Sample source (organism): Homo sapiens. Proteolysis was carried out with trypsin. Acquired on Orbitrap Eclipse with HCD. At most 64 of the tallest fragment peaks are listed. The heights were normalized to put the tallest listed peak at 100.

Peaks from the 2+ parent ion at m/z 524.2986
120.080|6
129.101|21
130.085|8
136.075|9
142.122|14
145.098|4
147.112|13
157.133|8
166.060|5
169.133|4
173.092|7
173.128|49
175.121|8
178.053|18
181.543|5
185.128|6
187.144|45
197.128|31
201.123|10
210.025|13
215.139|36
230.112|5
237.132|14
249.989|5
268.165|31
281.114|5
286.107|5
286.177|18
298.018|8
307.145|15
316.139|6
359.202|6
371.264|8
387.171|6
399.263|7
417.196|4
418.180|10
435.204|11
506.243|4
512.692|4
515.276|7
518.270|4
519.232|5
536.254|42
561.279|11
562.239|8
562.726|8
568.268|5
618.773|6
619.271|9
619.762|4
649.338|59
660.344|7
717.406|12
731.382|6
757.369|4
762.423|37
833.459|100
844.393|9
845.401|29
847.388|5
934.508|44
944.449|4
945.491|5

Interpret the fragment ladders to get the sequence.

Charge 2+ and m/z 524.2986 put the neutral mass of the precursor at 1046.583 Da.

Stepping through the y ions from the C-terminus, beginning from water plus a proton (19.018):
y1 147.112: +128.094 = K
y? 307.145: +160.033 = maybe C(+57.02)
y? 435.204: +128.059 = Q
y? 536.254: +101.050 = T
y? 649.338: +113.084 = L/I
y? 762.423: +113.085 = L/I
y? 833.459: +71.036 = A
y? 934.508: +101.049 = T
Last y -> MH+ (whole peptide): 113.08 = L/I

Reading from the N-terminal end, the b series starts at a proton (1.007):
b2 215.139: +214.132 = tentatively L/I + T, order unknown
b3 286.177: +71.038 = A
b4 399.263: +113.086 = L/I

Together the steps give LTALLTQ{160.033}K, with each open stretch written as its mass. Leu and Ile weigh the same, so both are written L.

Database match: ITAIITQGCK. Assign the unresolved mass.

160.033 Da is GC, whose residues add up to 160.031.
Peptide mass: 1046.579 Da (calculated).

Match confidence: almost certain
Assigned peaks: y1 at 147.112, y3 at 307.145, y4 at 435.204, y5 at 536.254, y6 at 649.338, y7 at 762.423, y8 at 833.459, y9 at 934.508, b2 at 215.139, b3 at 286.177, b4 at 399.263, y1-H2O at 129.101, y1-NH3 at 130.085, y4-H2O at 417.196, y4-NH3 at 418.180, b2-H2O at 197.128, b3-H2O at 268.165, a2 at 187.144, a4 at 371.264, internal TA-CO at 145.098, internal AI-CO at 157.133, internal TA at 173.092, internal AI at 185.128